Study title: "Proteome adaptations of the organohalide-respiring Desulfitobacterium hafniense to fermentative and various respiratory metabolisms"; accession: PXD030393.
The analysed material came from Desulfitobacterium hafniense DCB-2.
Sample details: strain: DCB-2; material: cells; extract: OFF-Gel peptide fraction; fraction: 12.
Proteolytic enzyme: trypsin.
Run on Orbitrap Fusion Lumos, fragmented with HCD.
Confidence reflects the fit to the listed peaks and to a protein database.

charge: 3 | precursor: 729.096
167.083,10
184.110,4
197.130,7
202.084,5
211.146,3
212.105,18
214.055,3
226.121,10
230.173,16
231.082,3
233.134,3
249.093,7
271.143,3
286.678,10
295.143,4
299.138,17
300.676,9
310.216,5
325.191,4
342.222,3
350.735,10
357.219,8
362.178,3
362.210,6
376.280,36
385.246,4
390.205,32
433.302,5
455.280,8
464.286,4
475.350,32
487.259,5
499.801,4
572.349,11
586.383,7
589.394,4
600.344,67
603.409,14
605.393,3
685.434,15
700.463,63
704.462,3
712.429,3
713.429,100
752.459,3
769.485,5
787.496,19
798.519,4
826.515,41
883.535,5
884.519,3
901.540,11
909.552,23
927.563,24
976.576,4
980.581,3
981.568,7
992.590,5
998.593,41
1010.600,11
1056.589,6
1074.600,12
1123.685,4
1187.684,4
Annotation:
ion	m/z
y1	376.280
y2	475.350
y3	603.409
y4	700.463
y4^2+	350.735
y5	787.496
y6	901.540
y7	998.593
y7^2+	499.801
b1	390.205
b2	487.259
b3	600.344
b4	713.429
b5	826.515
b6	927.563
b7	1074.600
b8	1187.684
y3-NH3	586.383
y4-NH3^2+	342.222
y5-H2O	769.485
y5-H2O^2+	385.246
y6-H2O	883.535
y6-NH3	884.519
y7-H2O	980.581
y7-NH3	981.568
b6-H2O	909.552
b7-CH4SO	1010.600
b7-H2O	1056.589
b8-CH4SO	1123.685
a1	362.210
a3	572.349
a4	685.434
a5	798.519
internal-PN-CO	184.110
internal-NS	202.084
internal-PL	211.146
internal-PN	212.105
internal-PQ	226.121
internal-TM[+15.9949]-H2O	231.082
internal-TM[+15.9949]	249.093
internal-PNS	299.138
internal-LPN	325.191
internal-ITM[+15.9949]	362.178
cleaved tag	230.173
Proposed sequence: [+229.1629]-C[+57.0215]PLIITM[+15.9949]LPNSPQVK[+229.1629]
ID confidence: 99%
Competing matches: none in contention
Modifications: a TMT 6/10/11-plex tag on the N-terminus, carbamidomethylation on C1, oxidation on M7 and a TMT 6/10/11-plex tag on K15
Explained intensity: 87%
Protein: 2-hydroxy-3-oxopropionate reductase (Dhaf_1173, B8G116)
Position in protein: 57-71
Taxon: Desulfitobacterium hafniense
Measured neutral mass: 2184.266 Da
Likely also present: [+229.1629]-VYLVNTGWSGGAYGVGK[+229.1629], 3+, precursor 729.41. Ions: y2 433.302, y4 589.394, b3 605.393, b4 704.462, y5 752.459, b7 976.576